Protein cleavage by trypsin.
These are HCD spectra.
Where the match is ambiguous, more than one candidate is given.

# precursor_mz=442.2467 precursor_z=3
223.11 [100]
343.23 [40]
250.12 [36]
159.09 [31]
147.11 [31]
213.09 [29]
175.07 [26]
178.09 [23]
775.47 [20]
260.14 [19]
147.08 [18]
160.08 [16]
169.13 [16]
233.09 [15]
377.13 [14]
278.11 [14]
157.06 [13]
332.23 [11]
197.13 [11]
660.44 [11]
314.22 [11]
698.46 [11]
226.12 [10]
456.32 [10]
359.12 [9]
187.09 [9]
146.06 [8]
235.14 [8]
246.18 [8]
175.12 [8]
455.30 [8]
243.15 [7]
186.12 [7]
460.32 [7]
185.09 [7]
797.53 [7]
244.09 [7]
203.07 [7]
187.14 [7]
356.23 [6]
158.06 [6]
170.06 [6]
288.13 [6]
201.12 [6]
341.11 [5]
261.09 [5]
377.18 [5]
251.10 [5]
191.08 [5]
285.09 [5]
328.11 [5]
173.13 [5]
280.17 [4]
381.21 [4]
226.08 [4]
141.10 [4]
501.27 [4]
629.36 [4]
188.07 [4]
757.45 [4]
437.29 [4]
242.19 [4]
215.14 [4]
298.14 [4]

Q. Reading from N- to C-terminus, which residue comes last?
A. It is lysine (K).

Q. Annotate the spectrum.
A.
147.11,y1 +K
246.18,y2 +V
343.23,y3 +P
456.32,y4 +L
698.46,y6 +NK
797.53,y7 +V
233.09,b2-H2O
223.11,a2
356.23,internal-NKL
377.18,internal-NYV
455.30,internal-VNKL

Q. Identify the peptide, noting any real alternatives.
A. SYNYVNKLPVK
Estimated probability: 0.99

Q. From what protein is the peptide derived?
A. NPC intracellular cholesterol transporter 2 (NPC2, F7CIW5), residues 106 to 116.

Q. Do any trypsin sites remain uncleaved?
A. No cut occurred after K7, so the count is 1.

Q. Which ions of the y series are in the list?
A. y1, y2, y3, y4, y6 and y7.